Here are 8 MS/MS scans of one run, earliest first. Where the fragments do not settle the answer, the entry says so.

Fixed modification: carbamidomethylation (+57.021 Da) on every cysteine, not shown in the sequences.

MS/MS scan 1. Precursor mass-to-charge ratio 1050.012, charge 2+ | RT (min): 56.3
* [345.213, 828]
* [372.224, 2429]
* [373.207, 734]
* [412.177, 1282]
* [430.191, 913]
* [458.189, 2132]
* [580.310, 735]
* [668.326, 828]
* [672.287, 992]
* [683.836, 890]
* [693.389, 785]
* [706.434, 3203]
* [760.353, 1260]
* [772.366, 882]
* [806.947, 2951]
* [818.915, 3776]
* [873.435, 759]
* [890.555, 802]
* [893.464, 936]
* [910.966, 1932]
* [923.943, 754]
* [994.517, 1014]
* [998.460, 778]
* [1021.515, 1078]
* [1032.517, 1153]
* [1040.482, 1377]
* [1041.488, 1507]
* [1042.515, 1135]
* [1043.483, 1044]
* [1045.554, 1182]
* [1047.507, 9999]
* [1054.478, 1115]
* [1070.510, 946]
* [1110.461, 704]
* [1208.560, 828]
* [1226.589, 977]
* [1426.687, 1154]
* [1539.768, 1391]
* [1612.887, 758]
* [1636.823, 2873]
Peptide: YDPEGVVLSYQSVEADSIK, 60%
Neutral mass: 2098.009 Da
Peaks accounted for:
* [345.213, 828] "unknown"
* [372.224, 2429] "unknown"
* [373.207, 734] "unknown"
* [412.177, 1282] "unknown"
* [430.191, 913] "unknown"
* [458.189, 2132] "unknown"
* [580.310, 735] "unknown"
* [668.326, 828] "unknown"
* [672.287, 992] "unknown"
* [683.836, 890] "unknown"
* [693.389, 785] "unknown"
* [706.434, 3203] "unknown"
* [760.353, 1260] "b7"
* [772.366, 882] "unknown"
* [806.947, 2951] "unknown"
* [818.915, 3776] "unknown"
* [873.435, 759] "b8"
* [890.555, 802] "unknown"
* [893.464, 936] "unknown"
* [910.966, 1932] "y17 2+"
* [923.943, 754] "unknown"
* [994.517, 1014] "unknown"
* [998.460, 778] "unknown"
* [1021.515, 1078] "unknown"
* [1032.517, 1153] "unknown"
* [1040.482, 1377] "unknown"
* [1041.488, 1507] "parent-NH3 2+"
* [1042.515, 1135] "unknown"
* [1043.483, 1044] "unknown"
* [1045.554, 1182] "unknown"
* [1047.507, 9999] "unknown"
* [1054.478, 1115] "unknown"
* [1070.510, 946] "unknown"
* [1110.461, 704] "unknown"
* [1208.560, 828] "y11-H2O"
* [1226.589, 977] "y11"
* [1426.687, 1154] "unknown"
* [1539.768, 1391] "unknown"
* [1612.887, 758] "unknown"
* [1636.823, 2873] "unknown"

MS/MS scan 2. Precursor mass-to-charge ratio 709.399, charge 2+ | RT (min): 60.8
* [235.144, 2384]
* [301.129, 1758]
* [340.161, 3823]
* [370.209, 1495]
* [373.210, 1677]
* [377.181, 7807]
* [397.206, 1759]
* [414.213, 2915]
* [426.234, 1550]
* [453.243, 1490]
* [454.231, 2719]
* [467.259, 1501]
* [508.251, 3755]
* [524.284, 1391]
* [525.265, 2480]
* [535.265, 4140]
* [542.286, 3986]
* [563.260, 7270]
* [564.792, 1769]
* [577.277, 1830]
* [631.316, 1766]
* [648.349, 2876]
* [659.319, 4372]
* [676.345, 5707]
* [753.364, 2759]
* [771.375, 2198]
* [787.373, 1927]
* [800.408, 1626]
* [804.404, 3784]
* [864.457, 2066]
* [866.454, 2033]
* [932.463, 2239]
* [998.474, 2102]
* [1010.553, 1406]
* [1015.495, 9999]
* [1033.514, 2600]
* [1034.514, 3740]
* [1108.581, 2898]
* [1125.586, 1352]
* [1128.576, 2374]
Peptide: VPIMITFNVIDR, 60%
Neutral mass: 1416.783 Da
Peaks accounted for:
* [235.144, 2384] "unknown"
* [301.129, 1758] "unknown"
* [340.161, 3823] "unknown"
* [370.209, 1495] "unknown"
* [373.210, 1677] "y6-H2O 2+"
* [377.181, 7807] "unknown"
* [397.206, 1759] "unknown"
* [414.213, 2915] "unknown"
* [426.234, 1550] "unknown"
* [453.243, 1490] "unknown"
* [454.231, 2719] "unknown"
* [467.259, 1501] "unknown"
* [508.251, 3755] "unknown"
* [524.284, 1391] "unknown"
* [525.265, 2480] "unknown"
* [535.265, 4140] "unknown"
* [542.286, 3986] "unknown"
* [563.260, 7270] "unknown"
* [564.792, 1769] "unknown"
* [577.277, 1830] "unknown"
* [631.316, 1766] "unknown"
* [648.349, 2876] "unknown"
* [659.319, 4372] "unknown"
* [676.345, 5707] "unknown"
* [753.364, 2759] "unknown"
* [771.375, 2198] "unknown"
* [787.373, 1927] "unknown"
* [800.408, 1626] "unknown"
* [804.404, 3784] "unknown"
* [864.457, 2066] "y7"
* [866.454, 2033] "unknown"
* [932.463, 2239] "unknown"
* [998.474, 2102] "unknown"
* [1010.553, 1406] "unknown"
* [1015.495, 9999] "unknown"
* [1033.514, 2600] "unknown"
* [1034.514, 3740] "unknown"
* [1108.581, 2898] "y9"
* [1125.586, 1352] "unknown"
* [1128.576, 2374] "unknown"

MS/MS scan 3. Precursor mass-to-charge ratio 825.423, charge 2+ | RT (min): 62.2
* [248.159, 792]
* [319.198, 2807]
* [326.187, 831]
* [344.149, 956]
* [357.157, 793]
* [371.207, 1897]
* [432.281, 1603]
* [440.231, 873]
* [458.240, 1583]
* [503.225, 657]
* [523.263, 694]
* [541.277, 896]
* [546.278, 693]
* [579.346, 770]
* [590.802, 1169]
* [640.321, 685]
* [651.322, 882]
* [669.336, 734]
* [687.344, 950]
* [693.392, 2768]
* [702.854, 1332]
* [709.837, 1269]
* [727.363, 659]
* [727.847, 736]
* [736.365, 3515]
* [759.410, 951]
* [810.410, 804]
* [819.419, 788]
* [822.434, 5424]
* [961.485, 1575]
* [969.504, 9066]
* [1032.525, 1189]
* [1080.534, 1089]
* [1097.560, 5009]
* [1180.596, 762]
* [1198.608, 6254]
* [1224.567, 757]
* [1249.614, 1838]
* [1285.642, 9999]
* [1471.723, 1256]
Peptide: GALSFAAAAMAGLGAASGR, 60%
Neutral mass: 1648.831 Da
Peaks accounted for:
* [248.159, 792] "unknown"
* [319.198, 2807] "unknown"
* [326.187, 831] "unknown"
* [344.149, 956] "unknown"
* [357.157, 793] "unknown"
* [371.207, 1897] "y9-H2O 2+"
* [432.281, 1603] "unknown"
* [440.231, 873] "unknown"
* [458.240, 1583] "b5-H2O"
* [503.225, 657] "unknown"
* [523.263, 694] "unknown"
* [541.277, 896] "unknown"
* [546.278, 693] "unknown"
* [579.346, 770] "unknown"
* [590.802, 1169] "unknown"
* [640.321, 685] "unknown"
* [651.322, 882] "unknown"
* [669.336, 734] "unknown"
* [687.344, 950] "unknown"
* [693.392, 2768] "unknown"
* [702.854, 1332] "unknown"
* [709.837, 1269] "unknown"
* [727.363, 659] "unknown"
* [727.847, 736] "unknown"
* [736.365, 3515] "unknown"
* [759.410, 951] "y9"
* [810.410, 804] "unknown"
* [819.419, 788] "unknown"
* [822.434, 5424] "unknown"
* [961.485, 1575] "y11"
* [969.504, 9066] "unknown"
* [1032.525, 1189] "y12"
* [1080.534, 1089] "unknown"
* [1097.560, 5009] "unknown"
* [1180.596, 762] "unknown"
* [1198.608, 6254] "unknown"
* [1224.567, 757] "unknown"
* [1249.614, 1838] "unknown"
* [1285.642, 9999] "unknown"
* [1471.723, 1256] "unknown"

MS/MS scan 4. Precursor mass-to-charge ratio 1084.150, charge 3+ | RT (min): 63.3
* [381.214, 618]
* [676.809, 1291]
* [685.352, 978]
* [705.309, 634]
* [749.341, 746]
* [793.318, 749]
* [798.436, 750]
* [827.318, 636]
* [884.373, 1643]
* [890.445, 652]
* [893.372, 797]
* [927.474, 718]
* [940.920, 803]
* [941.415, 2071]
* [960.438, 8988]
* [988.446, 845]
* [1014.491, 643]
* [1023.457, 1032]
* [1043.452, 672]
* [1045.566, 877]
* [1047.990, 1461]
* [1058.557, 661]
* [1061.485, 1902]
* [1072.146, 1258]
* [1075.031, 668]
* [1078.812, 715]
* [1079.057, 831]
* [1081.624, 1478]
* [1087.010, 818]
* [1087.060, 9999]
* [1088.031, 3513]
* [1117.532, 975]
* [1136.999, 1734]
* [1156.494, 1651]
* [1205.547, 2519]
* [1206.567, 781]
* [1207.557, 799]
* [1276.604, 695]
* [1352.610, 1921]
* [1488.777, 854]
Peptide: M[Oxidation]TSDTFQDTIGNEELSLFGSTPNNSDSAQK, 90%
PTMs: oxidation on M1
Neutral mass: 3249.428 Da
Peaks accounted for:
* [381.214, 618] "unknown"
* [676.809, 1291] "y13 2+"
* [685.352, 978] "unknown"
* [705.309, 634] "unknown"
* [749.341, 746] "y7"
* [793.318, 749] "unknown"
* [798.436, 750] "unknown"
* [827.318, 636] "b7"
* [884.373, 1643] "unknown"
* [890.445, 652] "unknown"
* [893.372, 797] "unknown"
* [927.474, 718] "unknown"
* [940.920, 803] "unknown"
* [941.415, 2071] "unknown"
* [960.438, 8988] "y9"
* [988.446, 845] "unknown"
* [1014.491, 643] "unknown"
* [1023.457, 1032] "unknown"
* [1043.452, 672] "unknown"
* [1045.566, 877] "unknown"
* [1047.990, 1461] "y20 2+"
* [1058.557, 661] "unknown"
* [1061.485, 1902] "y10"
* [1072.146, 1258] "unknown"
* [1075.031, 668] "unknown"
* [1078.812, 715] "unknown"
* [1079.057, 831] "unknown"
* [1081.624, 1478] "unknown"
* [1087.010, 818] "unknown"
* [1087.060, 9999] "unknown"
* [1088.031, 3513] "unknown"
* [1117.532, 975] "unknown"
* [1136.999, 1734] "unknown"
* [1156.494, 1651] "b10"
* [1205.547, 2519] "y12"
* [1206.567, 781] "unknown"
* [1207.557, 799] "unknown"
* [1276.604, 695] "y24 2+"
* [1352.610, 1921] "y13"
* [1488.777, 854] "unknown"

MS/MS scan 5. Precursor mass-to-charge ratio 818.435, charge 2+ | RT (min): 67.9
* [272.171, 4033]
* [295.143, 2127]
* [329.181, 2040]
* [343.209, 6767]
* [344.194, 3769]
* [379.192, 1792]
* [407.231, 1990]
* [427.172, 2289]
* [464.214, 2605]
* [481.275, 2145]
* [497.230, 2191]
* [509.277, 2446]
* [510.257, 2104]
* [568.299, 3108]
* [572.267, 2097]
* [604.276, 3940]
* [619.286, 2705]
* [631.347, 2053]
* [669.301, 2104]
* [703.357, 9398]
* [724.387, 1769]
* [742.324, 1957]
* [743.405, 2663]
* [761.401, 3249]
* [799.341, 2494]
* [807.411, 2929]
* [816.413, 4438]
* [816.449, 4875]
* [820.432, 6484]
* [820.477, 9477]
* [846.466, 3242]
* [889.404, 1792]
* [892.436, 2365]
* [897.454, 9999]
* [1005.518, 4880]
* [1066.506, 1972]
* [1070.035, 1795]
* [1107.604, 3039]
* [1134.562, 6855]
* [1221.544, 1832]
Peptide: LLFQELMSM[Oxidation]AIAPR, 85%
PTMs: oxidation on M9
Neutral mass: 1634.855 Da
Peaks accounted for:
* [272.171, 4033] "y2"
* [295.143, 2127] "unknown"
* [329.181, 2040] "unknown"
* [343.209, 6767] "y3"
* [344.194, 3769] "unknown"
* [379.192, 1792] "unknown"
* [407.231, 1990] "unknown"
* [427.172, 2289] "unknown"
* [464.214, 2605] "unknown"
* [481.275, 2145] "unknown"
* [497.230, 2191] "unknown"
* [509.277, 2446] "unknown"
* [510.257, 2104] "unknown"
* [568.299, 3108] "unknown"
* [572.267, 2097] "unknown"
* [604.276, 3940] "unknown"
* [619.286, 2705] "unknown"
* [631.347, 2053] "b5"
* [669.301, 2104] "unknown"
* [703.357, 9398] "unknown"
* [724.387, 1769] "unknown"
* [742.324, 1957] "unknown"
* [743.405, 2663] "unknown"
* [761.401, 3249] "y7"
* [799.341, 2494] "unknown"
* [807.411, 2929] "unknown"
* [816.413, 4438] "unknown"
* [816.449, 4875] "unknown"
* [820.432, 6484] "unknown"
* [820.477, 9477] "unknown"
* [846.466, 3242] "unknown"
* [889.404, 1792] "unknown"
* [892.436, 2365] "y8"
* [897.454, 9999] "unknown"
* [1005.518, 4880] "y9"
* [1066.506, 1972] "unknown"
* [1070.035, 1795] "unknown"
* [1107.604, 3039] "unknown"
* [1134.562, 6855] "y10"
* [1221.544, 1832] "unknown"

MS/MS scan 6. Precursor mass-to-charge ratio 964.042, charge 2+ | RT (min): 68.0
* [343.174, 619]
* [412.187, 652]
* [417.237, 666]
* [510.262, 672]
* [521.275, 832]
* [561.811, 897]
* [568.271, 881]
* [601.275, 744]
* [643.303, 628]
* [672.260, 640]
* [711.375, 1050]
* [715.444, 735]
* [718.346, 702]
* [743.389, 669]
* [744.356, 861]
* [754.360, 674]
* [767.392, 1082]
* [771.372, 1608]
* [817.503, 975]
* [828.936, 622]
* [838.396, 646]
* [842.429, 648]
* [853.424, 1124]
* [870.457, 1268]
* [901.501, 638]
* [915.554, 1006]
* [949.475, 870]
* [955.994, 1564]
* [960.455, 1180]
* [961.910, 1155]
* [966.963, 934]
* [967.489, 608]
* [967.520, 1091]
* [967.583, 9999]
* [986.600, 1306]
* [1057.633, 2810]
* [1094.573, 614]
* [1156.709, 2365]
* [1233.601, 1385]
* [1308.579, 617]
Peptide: VVANGSGWVAAVTSLNLLR, 90%
PTMs: none
Neutral mass: 1926.069 Da
Peaks accounted for:
* [343.174, 619] "internal GWV"
* [412.187, 652] "unknown"
* [417.237, 666] "unknown"
* [510.262, 672] "b6-H2O"
* [521.275, 832] "unknown"
* [561.811, 897] "unknown"
* [568.271, 881] "b7-NH3"
* [601.275, 744] "unknown"
* [643.303, 628] "unknown"
* [672.260, 640] "unknown"
* [711.375, 1050] "unknown"
* [715.444, 735] "y6"
* [718.346, 702] "unknown"
* [743.389, 669] "unknown"
* [744.356, 861] "unknown"
* [754.360, 674] "b8-NH3"
* [767.392, 1082] "unknown"
* [771.372, 1608] "b8"
* [817.503, 975] "unknown"
* [828.936, 622] "unknown"
* [838.396, 646] "unknown"
* [842.429, 648] "unknown"
* [853.424, 1124] "b9-NH3"
* [870.457, 1268] "b9"
* [901.501, 638] "unknown"
* [915.554, 1006] "y8"
* [949.475, 870] "unknown"
* [955.994, 1564] "unknown"
* [960.455, 1180] "unknown"
* [961.910, 1155] "unknown"
* [966.963, 934] "unknown"
* [967.489, 608] "unknown"
* [967.520, 1091] "unknown"
* [967.583, 9999] "unknown"
* [986.600, 1306] "y9"
* [1057.633, 2810] "y10"
* [1094.573, 614] "b12-NH3"
* [1156.709, 2365] "y11"
* [1233.601, 1385] "unknown"
* [1308.579, 617] "unknown"

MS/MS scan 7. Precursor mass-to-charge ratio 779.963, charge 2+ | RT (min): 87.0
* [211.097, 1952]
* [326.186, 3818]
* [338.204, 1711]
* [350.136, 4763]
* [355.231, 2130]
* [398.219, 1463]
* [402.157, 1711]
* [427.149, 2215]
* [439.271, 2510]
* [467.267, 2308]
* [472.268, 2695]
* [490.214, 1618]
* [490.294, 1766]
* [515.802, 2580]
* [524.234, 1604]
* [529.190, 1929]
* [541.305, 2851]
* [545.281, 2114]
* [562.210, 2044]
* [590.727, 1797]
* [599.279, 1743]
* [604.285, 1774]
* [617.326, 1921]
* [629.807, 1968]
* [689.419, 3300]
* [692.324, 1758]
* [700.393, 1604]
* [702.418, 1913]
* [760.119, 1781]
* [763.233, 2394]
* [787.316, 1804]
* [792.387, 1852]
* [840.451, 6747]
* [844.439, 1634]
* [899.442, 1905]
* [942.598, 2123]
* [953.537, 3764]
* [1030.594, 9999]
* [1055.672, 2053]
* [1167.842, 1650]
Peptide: GIFEGLLQQLLSLK, 60%
Neutral mass: 1557.911 Da
Peaks accounted for:
* [211.097, 1952] "unknown"
* [326.186, 3818] "unknown"
* [338.204, 1711] "unknown"
* [350.136, 4763] "unknown"
* [355.231, 2130] "unknown"
* [398.219, 1463] "unknown"
* [402.157, 1711] "unknown"
* [427.149, 2215] "unknown"
* [439.271, 2510] "unknown"
* [467.267, 2308] "unknown"
* [472.268, 2695] "unknown"
* [490.214, 1618] "unknown"
* [490.294, 1766] "unknown"
* [515.802, 2580] "unknown"
* [524.234, 1604] "unknown"
* [529.190, 1929] "unknown"
* [541.305, 2851] "unknown"
* [545.281, 2114] "unknown"
* [562.210, 2044] "unknown"
* [590.727, 1797] "unknown"
* [599.279, 1743] "unknown"
* [604.285, 1774] "unknown"
* [617.326, 1921] "b6"
* [629.807, 1968] "unknown"
* [689.419, 3300] "unknown"
* [692.324, 1758] "unknown"
* [700.393, 1604] "unknown"
* [702.418, 1913] "unknown"
* [760.119, 1781] "unknown"
* [763.233, 2394] "unknown"
* [787.316, 1804] "unknown"
* [792.387, 1852] "unknown"
* [840.451, 6747] "b8-H2O"
* [844.439, 1634] "unknown"
* [899.442, 1905] "unknown"
* [942.598, 2123] "y8"
* [953.537, 3764] "unknown"
* [1030.594, 9999] "unknown"
* [1055.672, 2053] "y9"
* [1167.842, 1650] "unknown"

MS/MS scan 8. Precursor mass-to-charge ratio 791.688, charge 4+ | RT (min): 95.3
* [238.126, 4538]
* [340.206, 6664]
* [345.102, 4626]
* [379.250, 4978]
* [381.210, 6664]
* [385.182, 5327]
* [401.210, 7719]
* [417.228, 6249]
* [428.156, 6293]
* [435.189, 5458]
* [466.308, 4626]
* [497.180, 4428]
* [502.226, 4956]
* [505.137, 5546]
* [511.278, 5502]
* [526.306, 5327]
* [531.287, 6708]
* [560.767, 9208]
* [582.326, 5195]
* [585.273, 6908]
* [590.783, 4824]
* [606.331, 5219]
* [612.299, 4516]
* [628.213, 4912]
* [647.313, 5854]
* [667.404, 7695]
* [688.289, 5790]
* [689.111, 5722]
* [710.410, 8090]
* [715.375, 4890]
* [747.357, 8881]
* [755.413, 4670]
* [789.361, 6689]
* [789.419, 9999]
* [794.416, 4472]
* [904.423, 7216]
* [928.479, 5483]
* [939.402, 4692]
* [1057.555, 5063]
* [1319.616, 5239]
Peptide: GSLGTIAPLAIGLIVGANILAAGPFSGGSMNPAR, 60%
Neutral mass: 3162.723 Da
Peaks accounted for:
* [238.126, 4538] "unknown"
* [340.206, 6664] "unknown"
* [345.102, 4626] "unknown"
* [379.250, 4978] "unknown"
* [381.210, 6664] "unknown"
* [385.182, 5327] "unknown"
* [401.210, 7719] "unknown"
* [417.228, 6249] "unknown"
* [428.156, 6293] "unknown"
* [435.189, 5458] "unknown"
* [466.308, 4626] "unknown"
* [497.180, 4428] "unknown"
* [502.226, 4956] "unknown"
* [505.137, 5546] "unknown"
* [511.278, 5502] "b6-H2O"
* [526.306, 5327] "unknown"
* [531.287, 6708] "unknown"
* [560.767, 9208] "y11 2+"
* [582.326, 5195] "b7-H2O"
* [585.273, 6908] "unknown"
* [590.783, 4824] "unknown"
* [606.331, 5219] "unknown"
* [612.299, 4516] "unknown"
* [628.213, 4912] "unknown"
* [647.313, 5854] "unknown"
* [667.404, 7695] "unknown"
* [688.289, 5790] "unknown"
* [689.111, 5722] "unknown"
* [710.410, 8090] "unknown"
* [715.375, 4890] "unknown"
* [747.357, 8881] "unknown"
* [755.413, 4670] "unknown"
* [789.361, 6689] "y8"
* [789.419, 9999] "unknown"
* [794.416, 4472] "unknown"
* [904.423, 7216] "unknown"
* [928.479, 5483] "unknown"
* [939.402, 4692] "unknown"
* [1057.555, 5063] "unknown"
* [1319.616, 5239] "y14"

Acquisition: The sample is from Arabidopsis thaliana. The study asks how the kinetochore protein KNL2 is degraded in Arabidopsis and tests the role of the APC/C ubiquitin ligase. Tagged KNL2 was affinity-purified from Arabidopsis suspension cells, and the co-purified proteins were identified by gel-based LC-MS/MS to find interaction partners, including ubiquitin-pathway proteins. Conditions of this sample: extract: IgG bead affinity purification, in-gel tryptic digest. Peptides were produced with trypsin as the protease. Analysis was carried out on maXis.